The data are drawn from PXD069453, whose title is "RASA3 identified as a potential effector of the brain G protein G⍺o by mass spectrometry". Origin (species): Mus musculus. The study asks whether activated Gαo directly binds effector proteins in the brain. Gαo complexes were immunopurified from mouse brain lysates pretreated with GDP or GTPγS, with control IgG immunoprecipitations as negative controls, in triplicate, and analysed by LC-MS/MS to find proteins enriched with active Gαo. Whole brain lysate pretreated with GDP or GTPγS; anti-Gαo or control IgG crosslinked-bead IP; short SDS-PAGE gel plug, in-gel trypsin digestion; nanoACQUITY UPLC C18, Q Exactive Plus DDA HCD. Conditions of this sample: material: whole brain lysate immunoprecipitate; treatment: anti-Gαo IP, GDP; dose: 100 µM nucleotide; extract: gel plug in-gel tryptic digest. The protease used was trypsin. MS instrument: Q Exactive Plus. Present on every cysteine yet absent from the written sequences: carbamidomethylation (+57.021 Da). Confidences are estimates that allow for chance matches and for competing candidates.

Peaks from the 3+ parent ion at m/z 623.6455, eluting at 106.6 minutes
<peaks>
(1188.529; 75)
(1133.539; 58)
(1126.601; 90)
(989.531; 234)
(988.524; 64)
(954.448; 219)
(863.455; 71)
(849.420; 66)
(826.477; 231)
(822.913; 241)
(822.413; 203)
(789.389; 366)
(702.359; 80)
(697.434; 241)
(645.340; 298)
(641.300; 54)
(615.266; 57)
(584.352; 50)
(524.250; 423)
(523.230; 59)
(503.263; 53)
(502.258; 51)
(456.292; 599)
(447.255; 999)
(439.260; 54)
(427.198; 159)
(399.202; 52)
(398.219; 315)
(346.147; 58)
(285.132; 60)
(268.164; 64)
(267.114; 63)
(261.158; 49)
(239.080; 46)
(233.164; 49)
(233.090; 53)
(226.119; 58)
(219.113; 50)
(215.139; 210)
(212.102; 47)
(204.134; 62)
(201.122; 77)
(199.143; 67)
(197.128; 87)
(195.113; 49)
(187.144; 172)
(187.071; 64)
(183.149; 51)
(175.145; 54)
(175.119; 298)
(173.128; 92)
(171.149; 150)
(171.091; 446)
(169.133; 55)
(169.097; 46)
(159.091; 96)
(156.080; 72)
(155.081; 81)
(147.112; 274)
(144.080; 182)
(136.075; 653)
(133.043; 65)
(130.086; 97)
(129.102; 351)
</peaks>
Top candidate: AGPPGFSEHYELQPLAR (99%)
Theoretical neutral mass: 1867.9217 Da; Error: -3.8 ppm; Share of listed intensity explained: 30%; Cleavages seen: 8 of 16; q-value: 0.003; From protein: Protein dispatched homolog 2 (Disp2, Q8CIP5); Residues: 1100-1116; Organism: Mus musculus; Observed mass: 1867.915 Da; Residues the ladder does not order: A1-P3, P4-E8, P14-A16
What each peak is: 136.08 imm. Y | 175.12 y1 | 226.12 b3 | 399.20 int. PPGF | 439.26 y4-NH3 | 456.29 y4 | 584.35 y5 | 697.43 y6 | 822.41 y14^2 | 822.91 y14^2 13C | 826.48 y7 | 989.53 y8 | 1126.60 y9